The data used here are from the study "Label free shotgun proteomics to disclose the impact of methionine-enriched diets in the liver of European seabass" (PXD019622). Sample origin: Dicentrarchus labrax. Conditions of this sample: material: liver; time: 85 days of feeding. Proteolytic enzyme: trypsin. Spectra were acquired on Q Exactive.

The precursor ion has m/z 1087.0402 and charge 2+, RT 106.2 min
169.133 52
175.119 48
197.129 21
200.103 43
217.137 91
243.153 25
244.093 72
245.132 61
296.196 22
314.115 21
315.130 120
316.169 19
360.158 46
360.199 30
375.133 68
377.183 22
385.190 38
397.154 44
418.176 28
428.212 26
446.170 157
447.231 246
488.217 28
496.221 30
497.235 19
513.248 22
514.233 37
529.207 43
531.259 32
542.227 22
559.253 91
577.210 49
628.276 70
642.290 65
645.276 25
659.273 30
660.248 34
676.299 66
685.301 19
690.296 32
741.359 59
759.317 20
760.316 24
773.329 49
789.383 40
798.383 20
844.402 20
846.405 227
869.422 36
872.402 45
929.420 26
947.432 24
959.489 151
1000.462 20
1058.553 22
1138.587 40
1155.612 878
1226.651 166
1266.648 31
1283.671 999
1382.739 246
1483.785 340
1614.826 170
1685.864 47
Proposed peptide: IMDQAMTVGAPVIGLNDSGGAR, firm, 99%
Precursor mass error: -0.4 ppm
Backbone bonds with an ion: 17 of 21
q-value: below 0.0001
Order not shown by the fragments: I1-M2, N16-D17, G19-A21
Peak assignments:
mz,ion
169.13,int(PV-CO)
175.12,y1
197.13,int(PV)
200.10,int(QA)
217.14,a2
244.09,int(DQ)
245.13,b2
315.13,int(DQA)
360.16,b3
360.20,y4
375.13,int(MDQ)
446.17,int(MDQA)
447.23,y5
488.22,b4
531.26,a5
542.23,b5-NH3
559.25,b5
659.27,y7-NH3
676.30,y7
690.30,b6
773.33,b7-H2O
789.38,y8
846.41,y9
872.40,b8-H2O
929.42,b9-H2O
947.43,b9
959.49,y10
1000.46,b10-H2O
1058.55,y11
1138.59,y12-NH3
1155.61,y12
1226.65,y13
1266.65,y14-NH3
1283.67,y14
1382.74,y15
1483.79,y16
1614.83,y17
1685.86,y18